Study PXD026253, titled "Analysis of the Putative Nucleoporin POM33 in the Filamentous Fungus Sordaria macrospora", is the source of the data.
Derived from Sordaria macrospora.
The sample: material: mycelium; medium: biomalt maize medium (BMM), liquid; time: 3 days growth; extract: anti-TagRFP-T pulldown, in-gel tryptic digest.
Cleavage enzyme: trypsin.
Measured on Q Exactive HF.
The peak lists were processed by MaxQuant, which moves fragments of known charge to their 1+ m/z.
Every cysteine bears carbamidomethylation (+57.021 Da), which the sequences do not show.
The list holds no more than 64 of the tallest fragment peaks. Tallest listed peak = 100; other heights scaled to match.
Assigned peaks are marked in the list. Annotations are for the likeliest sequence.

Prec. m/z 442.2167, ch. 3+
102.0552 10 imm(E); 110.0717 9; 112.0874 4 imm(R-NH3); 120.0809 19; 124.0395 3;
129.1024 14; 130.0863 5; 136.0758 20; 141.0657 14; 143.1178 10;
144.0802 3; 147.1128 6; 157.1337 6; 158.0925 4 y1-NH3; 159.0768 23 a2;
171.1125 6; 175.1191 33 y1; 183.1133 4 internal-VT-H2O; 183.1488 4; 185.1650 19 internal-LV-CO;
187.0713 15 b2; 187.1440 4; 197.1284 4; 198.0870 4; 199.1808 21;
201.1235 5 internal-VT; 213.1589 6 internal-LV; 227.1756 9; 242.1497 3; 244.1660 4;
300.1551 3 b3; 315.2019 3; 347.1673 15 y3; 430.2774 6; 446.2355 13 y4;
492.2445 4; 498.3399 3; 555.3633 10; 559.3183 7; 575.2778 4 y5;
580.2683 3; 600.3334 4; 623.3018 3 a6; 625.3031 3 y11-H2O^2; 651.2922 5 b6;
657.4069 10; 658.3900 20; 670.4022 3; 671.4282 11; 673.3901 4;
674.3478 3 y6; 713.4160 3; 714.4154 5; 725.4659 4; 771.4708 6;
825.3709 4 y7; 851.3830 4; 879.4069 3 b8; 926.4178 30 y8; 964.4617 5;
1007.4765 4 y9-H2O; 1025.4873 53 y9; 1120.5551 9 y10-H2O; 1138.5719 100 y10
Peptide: GELVTEVEVGDR, carrying a sodium ion in place of a proton (+21.982 Da) at an undetermined site
Confidence: highly likely
Protein match: alcohol dehydrogenase (SMACR_02442, A0A8S8ZTK0); Protein positions: 80-91; Protein's organism: Sordaria macrospora; Precursor neutral mass: 1323.628 Da